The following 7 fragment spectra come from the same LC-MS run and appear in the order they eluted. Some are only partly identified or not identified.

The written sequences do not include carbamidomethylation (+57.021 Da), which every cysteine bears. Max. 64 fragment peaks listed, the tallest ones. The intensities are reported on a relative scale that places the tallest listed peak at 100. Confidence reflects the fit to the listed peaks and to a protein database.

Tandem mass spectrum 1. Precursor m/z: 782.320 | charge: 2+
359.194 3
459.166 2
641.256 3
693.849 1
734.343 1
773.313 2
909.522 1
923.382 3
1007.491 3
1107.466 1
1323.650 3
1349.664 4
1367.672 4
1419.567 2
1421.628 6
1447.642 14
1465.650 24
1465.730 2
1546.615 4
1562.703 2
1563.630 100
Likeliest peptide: SGMNS(ph)PLRTT(ph)PDK [0.60]; or SGMNS(ph)PLRT(ph)TPDK [0.15]; or S(ph)GMNSPLRTT(ph)PDK [0.15]
Same sequence; the site is what is uncertain.
Taxon: Homo sapiens
Observed mass: 1562.625 Da
Matched peaks, taking the likeliest candidate:
359.194 3 y3
459.166 2 b5-H3PO4
641.256 3 y5
693.849 1 n/a
734.343 1 n/a
773.313 2 parent-H2O++
909.522 1 y8-H3PO4
923.382 3 b8
1007.491 3 y8
1107.466 1 b10-H3PO4
1323.650 3 n/a
1349.664 4 n/a
1367.672 4 n/a
1419.567 2 y11
1421.628 6 n/a
1447.642 14 n/a
1465.650 24 n/a
1465.730 2 n/a
1546.615 4 n/a
1562.703 2 n/a
1563.630 100 parent

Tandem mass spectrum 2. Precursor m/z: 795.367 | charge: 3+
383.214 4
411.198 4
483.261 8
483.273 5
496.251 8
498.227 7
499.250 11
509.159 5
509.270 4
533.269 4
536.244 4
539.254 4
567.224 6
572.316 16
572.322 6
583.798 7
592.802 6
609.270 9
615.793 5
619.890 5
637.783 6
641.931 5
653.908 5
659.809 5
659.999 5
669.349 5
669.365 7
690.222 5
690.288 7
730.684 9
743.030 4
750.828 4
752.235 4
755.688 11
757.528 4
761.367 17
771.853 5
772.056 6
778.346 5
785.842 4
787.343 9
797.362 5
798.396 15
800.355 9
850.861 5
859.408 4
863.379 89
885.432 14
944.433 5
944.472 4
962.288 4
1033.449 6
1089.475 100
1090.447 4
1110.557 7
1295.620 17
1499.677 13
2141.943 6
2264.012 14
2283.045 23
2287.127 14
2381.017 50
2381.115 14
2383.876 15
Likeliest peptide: VHTGQRPYECSECRKSFSR [0.20]; or TNGVTLY(ph)PYQISQLM(ox)TESSR [0.10]; or TNGVTLYPY(ph)QISQLM(ox)TESSR [0.05]; or TNGVTLYPYQISQLM(ox)TES(ph)SR [0.05]
Observed mass: 2383.079 Da
Matched peaks, taking the likeliest candidate:
383.214 4 n/a
411.198 4 n/a
483.261 8 n/a
483.273 5 n/a
496.251 8 y4
498.227 7 n/a
499.250 11 n/a
509.159 5 n/a
509.270 4 n/a
533.269 4 n/a
536.244 4 n/a
539.254 4 n/a
567.224 6 n/a
572.316 16 n/a
572.322 6 n/a
583.798 7 n/a
592.802 6 n/a
609.270 9 n/a
615.793 5 n/a
619.890 5 n/a
637.783 6 n/a
641.931 5 n/a
653.908 5 n/a
659.809 5 n/a
659.999 5 n/a
669.349 5 n/a
669.365 7 n/a
690.222 5 n/a
690.288 7 n/a
730.684 9 n/a
743.030 4 n/a
750.828 4 n/a
752.235 4 n/a
755.688 11 n/a
757.528 4 n/a
761.367 17 n/a
771.853 5 n/a
772.056 6 n/a
778.346 5 n/a
785.842 4 n/a
787.343 9 n/a
797.362 5 n/a
798.396 15 n/a
800.355 9 n/a
850.861 5 n/a
859.408 4 n/a
863.379 89 n/a
885.432 14 n/a
944.433 5 n/a
944.472 4 n/a
962.288 4 n/a
1033.449 6 n/a
1089.475 100 n/a
1090.447 4 n/a
1110.557 7 n/a
1295.620 17 n/a
1499.677 13 n/a
2141.943 6 n/a
2264.012 14 n/a
2283.045 23 n/a
2287.127 14 n/a
2381.017 50 n/a
2381.115 14 n/a
2383.876 15 n/a

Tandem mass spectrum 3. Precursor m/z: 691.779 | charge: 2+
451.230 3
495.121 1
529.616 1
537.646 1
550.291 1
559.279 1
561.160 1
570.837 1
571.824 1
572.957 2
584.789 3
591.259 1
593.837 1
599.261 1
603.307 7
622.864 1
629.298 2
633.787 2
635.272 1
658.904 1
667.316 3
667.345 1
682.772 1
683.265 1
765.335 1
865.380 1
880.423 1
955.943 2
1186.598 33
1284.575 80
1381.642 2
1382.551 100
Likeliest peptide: GRLGS(ph)VDS(ph)FER [0.90]
Mods: phosphorylation on S5 and phosphorylation on S8
Monoisotopic mass: 1381.5429 Da
Taxon: Homo sapiens
Observed mass: 1381.543 Da
Matched peaks:
451.230 3 y3
495.121 1 n/a
529.616 1 n/a
537.646 1 n/a
550.291 1 n/a
559.279 1 n/a
561.160 1 n/a
570.837 1 n/a
571.824 1 n/a
572.957 2 n/a
584.789 3 n/a
591.259 1 n/a
593.837 1 n/a
599.261 1 n/a
603.307 7 n/a
622.864 1 n/a
629.298 2 n/a
633.787 2 n/a
635.272 1 y5-H3PO4
658.904 1 n/a
667.316 3 n/a
667.345 1 b7-H3PO4
682.772 1 parent-H2O++
683.265 1 parent-NH3++
765.335 1 b7
865.380 1 n/a
880.423 1 n/a
955.943 2 n/a
1186.598 33 n/a
1284.575 80 n/a
1381.642 2 n/a
1382.551 100 parent

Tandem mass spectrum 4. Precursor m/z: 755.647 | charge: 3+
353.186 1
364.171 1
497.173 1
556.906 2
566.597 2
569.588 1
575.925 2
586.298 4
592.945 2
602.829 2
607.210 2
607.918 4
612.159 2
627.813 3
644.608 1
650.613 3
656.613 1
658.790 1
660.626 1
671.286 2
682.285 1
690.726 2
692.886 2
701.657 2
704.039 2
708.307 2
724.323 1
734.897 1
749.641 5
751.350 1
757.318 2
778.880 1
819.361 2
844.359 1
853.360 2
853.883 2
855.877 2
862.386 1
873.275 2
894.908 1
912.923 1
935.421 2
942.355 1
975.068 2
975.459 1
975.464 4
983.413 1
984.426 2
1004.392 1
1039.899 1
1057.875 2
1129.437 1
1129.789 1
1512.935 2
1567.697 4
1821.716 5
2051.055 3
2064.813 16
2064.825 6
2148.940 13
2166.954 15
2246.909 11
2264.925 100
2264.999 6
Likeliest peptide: SLGGES(ph)SGGTT(ph)PVGSFHTEAAR [0.75]; or SLGGESS(ph)GGTT(ph)PVGSFHTEAAR [0.05]
Same sequence; the site is what is uncertain.
Observed mass: 2263.919 Da
Matched peaks, taking the likeliest candidate:
353.186 1 n/a
364.171 1 n/a
497.173 1 n/a
556.906 2 n/a
566.597 2 n/a
569.588 1 n/a
575.925 2 n/a
586.298 4 y11++
592.945 2 n/a
602.829 2 n/a
607.210 2 n/a
607.918 4 n/a
612.159 2 n/a
627.813 3 y12-H3PO4++
644.608 1 n/a
650.613 3 n/a
656.613 1 n/a
658.790 1 n/a
660.626 1 n/a
671.286 2 n/a
682.285 1 n/a
690.726 2 n/a
692.886 2 n/a
701.657 2 n/a
704.039 2 n/a
708.307 2 n/a
724.323 1 n/a
734.897 1 n/a
749.641 5 parent-H2O+++
751.350 1 n/a
757.318 2 n/a
778.880 1 y16-H3PO4++
819.361 2 y16-NH3++
844.359 1 n/a
853.360 2 n/a
853.883 2 n/a
855.877 2 n/a
862.386 1 y17-H3PO4++
873.275 2 n/a
894.908 1 n/a
912.923 1 n/a
935.421 2 n/a
942.355 1 n/a
975.068 2 n/a
975.459 1 n/a
975.464 4 y9
983.413 1 n/a
984.426 2 n/a
1004.392 1 y19++
1039.899 1 n/a
1057.875 2 n/a
1129.437 1 n/a
1129.789 1 n/a
1512.935 2 n/a
1567.697 4 y15
1821.716 5 y17
2051.055 3 n/a
2064.813 16 y20
2064.825 6 n/a
2148.940 13 n/a
2166.954 15 n/a
2246.909 11 n/a
2264.925 100 parent
2264.999 6 n/a

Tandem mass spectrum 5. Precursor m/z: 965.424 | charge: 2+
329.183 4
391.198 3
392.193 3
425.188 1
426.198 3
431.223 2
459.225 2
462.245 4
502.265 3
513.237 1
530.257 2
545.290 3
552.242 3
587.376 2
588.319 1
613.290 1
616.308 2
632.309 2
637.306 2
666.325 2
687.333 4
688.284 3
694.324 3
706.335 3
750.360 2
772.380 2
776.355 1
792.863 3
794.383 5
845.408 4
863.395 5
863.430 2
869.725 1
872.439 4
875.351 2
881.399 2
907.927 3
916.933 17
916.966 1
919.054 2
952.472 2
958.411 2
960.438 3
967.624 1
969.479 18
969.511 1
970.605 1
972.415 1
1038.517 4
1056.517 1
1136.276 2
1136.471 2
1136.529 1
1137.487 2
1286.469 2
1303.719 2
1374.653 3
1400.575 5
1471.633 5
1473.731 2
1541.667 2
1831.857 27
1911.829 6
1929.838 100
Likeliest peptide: SNSGLATYS(ph)PPMGPVSER [0.80]; or SNSGLAT(ph)YSPPMGPVSER [0.05]
Same sequence; the site is what is uncertain.
Taxon: Homo sapiens
Observed mass: 1928.833 Da
Matched peaks, taking the likeliest candidate:
329.183 4 internal SGLA
391.198 3 y3
392.193 3 n/a
425.188 1 n/a
426.198 3 n/a
431.223 2 a5
459.225 2 b5
462.245 4 n/a
502.265 3 a6
513.237 1 b6-NH3
530.257 2 b6
545.290 3 n/a
552.242 3 n/a
587.376 2 n/a
588.319 1 n/a
613.290 1 b7-H2O
616.308 2 n/a
632.309 2 n/a
637.306 2 n/a
666.325 2 n/a
687.333 4 y13-H3PO4++
688.284 3 n/a
694.324 3 n/a
706.335 3 n/a
750.360 2 n/a
772.380 2 y15-H3PO4++
776.355 1 b8-H2O
792.863 3 y14++
794.383 5 b8
845.408 4 n/a
863.395 5 b9-H3PO4
863.430 2 n/a
869.725 1 n/a
872.439 4 y8
875.351 2 n/a
881.399 2 n/a
907.927 3 n/a
916.933 17 n/a
916.966 1 n/a
919.054 2 n/a
952.472 2 y9-NH3
958.411 2 n/a
960.438 3 b10-H3PO4
967.624 1 n/a
969.479 18 y9
969.511 1 n/a
970.605 1 n/a
972.415 1 n/a
1038.517 4 y10-H3PO4
1056.517 1 n/a
1136.276 2 n/a
1136.471 2 y10
1136.529 1 n/a
1137.487 2 n/a
1286.469 2 n/a
1303.719 2 n/a
1374.653 3 n/a
1400.575 5 y12
1471.633 5 y13
1473.731 2 n/a
1541.667 2 n/a
1831.857 27 n/a
1911.829 6 n/a
1929.838 100 parent

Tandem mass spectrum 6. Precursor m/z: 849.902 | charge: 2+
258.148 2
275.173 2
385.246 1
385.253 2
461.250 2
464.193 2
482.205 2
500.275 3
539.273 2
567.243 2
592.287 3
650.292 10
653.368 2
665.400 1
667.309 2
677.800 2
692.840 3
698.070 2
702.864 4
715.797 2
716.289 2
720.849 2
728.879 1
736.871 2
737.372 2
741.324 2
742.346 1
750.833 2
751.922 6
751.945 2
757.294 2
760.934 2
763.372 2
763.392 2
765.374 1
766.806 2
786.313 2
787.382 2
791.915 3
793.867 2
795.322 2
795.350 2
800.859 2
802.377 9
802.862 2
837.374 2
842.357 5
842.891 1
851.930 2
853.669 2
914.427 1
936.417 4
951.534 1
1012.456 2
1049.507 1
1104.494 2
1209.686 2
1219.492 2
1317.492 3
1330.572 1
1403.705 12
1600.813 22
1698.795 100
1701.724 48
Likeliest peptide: KS(ph)PPTTMLLPAS(ph)PAK [0.90]
Mods: phosphorylation on S2 and phosphorylation on S12
Monoisotopic mass: 1697.7865 Da
Taxon: Homo sapiens
Observed mass: 1697.789 Da
Matched peaks:
258.148 2 n/a
275.173 2 n/a
385.246 1 n/a
385.253 2 n/a
461.250 2 n/a
464.193 2 y4-H2O
482.205 2 y4
500.275 3 n/a
539.273 2 n/a
567.243 2 n/a
592.287 3 n/a
650.292 10 y6
653.368 2 y13-H3PO4++
665.400 1 y7-H3PO4
667.309 2 n/a
677.800 2 n/a
692.840 3 n/a
698.070 2 n/a
702.864 4 n/a
715.797 2 n/a
716.289 2 n/a
720.849 2 n/a
728.879 1 n/a
736.871 2 y14-H3PO4++
737.372 2 y14-H3PO4++ M+1
741.324 2 b13++
742.346 1 n/a
750.833 2 n/a
751.922 6 n/a
751.945 2 n/a
757.294 2 n/a
760.934 2 n/a
763.372 2 y7
763.392 2 n/a
765.374 1 n/a
766.806 2 n/a
786.313 2 n/a
787.382 2 n/a
791.915 3 n/a
793.867 2 n/a
795.322 2 n/a
795.350 2 n/a
800.859 2 n/a
802.377 9 n/a
802.862 2 n/a
837.374 2 n/a
842.357 5 n/a
842.891 1 n/a
851.930 2 n/a
853.669 2 n/a
914.427 1 n/a
936.417 4 b8
951.534 1 b9-H3PO4
1012.456 2 n/a
1049.507 1 b9
1104.494 2 n/a
1209.686 2 n/a
1219.492 2 n/a
1317.492 3 n/a
1330.572 1 n/a
1403.705 12 y13
1600.813 22 n/a
1698.795 100 parent
1701.724 48 n/a

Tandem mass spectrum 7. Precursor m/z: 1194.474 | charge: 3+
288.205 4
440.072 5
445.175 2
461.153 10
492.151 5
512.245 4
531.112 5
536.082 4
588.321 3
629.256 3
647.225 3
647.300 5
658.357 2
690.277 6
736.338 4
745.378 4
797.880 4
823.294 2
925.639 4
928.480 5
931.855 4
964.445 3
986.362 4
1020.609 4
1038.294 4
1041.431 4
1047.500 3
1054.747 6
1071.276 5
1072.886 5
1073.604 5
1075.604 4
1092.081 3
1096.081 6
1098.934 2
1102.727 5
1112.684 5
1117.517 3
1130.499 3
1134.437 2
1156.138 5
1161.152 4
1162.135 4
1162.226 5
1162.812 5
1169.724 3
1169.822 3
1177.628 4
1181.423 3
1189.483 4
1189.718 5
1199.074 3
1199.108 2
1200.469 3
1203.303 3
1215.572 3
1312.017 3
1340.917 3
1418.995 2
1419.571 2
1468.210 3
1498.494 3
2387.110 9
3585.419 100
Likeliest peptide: EESDWPASGSSS(ph)PLRGESAADS(ph)DGWDSAPSDLR [0.30]; or EESDWPASGSSSPLRGES(ph)AADS(ph)DGWDSAPSDLR [0.10]; or EESDWPASGS(ph)SSPLRGESAADS(ph)DGWDSAPSDLR [0.10]; or EESDWPASGSS(ph)SPLRGESAADS(ph)DGWDSAPSDLR [0.10]
Same sequence; the site is what is uncertain.
Observed mass: 3580.400 Da
Matched peaks, taking the likeliest candidate:
288.205 4 y2
440.072 5 n/a
445.175 2 n/a
461.153 10 b4
492.151 5 n/a
512.245 4 n/a
531.112 5 n/a
536.082 4 n/a
588.321 3 n/a
629.256 3 n/a
647.225 3 b5
647.300 5 n/a
658.357 2 y6
690.277 6 n/a
736.338 4 n/a
745.378 4 y7
797.880 4 n/a
823.294 2 n/a
925.639 4 n/a
928.480 5 n/a
931.855 4 n/a
964.445 3 n/a
986.362 4 n/a
1020.609 4 n/a
1038.294 4 n/a
1041.431 4 b20++
1047.500 3 n/a
1054.747 6 n/a
1071.276 5 n/a
1072.886 5 n/a
1073.604 5 n/a
1075.604 4 n/a
1092.081 3 n/a
1096.081 6 n/a
1098.934 2 b21++
1102.727 5 n/a
1112.684 5 n/a
1117.517 3 n/a
1130.499 3 n/a
1134.437 2 n/a
1156.138 5 n/a
1161.152 4 n/a
1162.135 4 n/a
1162.226 5 n/a
1162.812 5 n/a
1169.724 3 n/a
1169.822 3 n/a
1177.628 4 n/a
1181.423 3 n/a
1189.483 4 n/a
1189.718 5 n/a
1199.074 3 n/a
1199.108 2 n/a
1200.469 3 n/a
1203.303 3 n/a
1215.572 3 n/a
1312.017 3 y24++
1340.917 3 n/a
1418.995 2 b26++
1419.571 2 y27++
1468.210 3 n/a
1498.494 3 n/a
2387.110 9 n/a
3585.419 100 n/a

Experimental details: Sample from Homo sapiens. Conditions of this sample: strain: HEK293T; material: cell lysate; extract: TiO2 phosphopeptide enrichment; genotype: GFP only (control). Enzymatic digestion was performed using trypsin.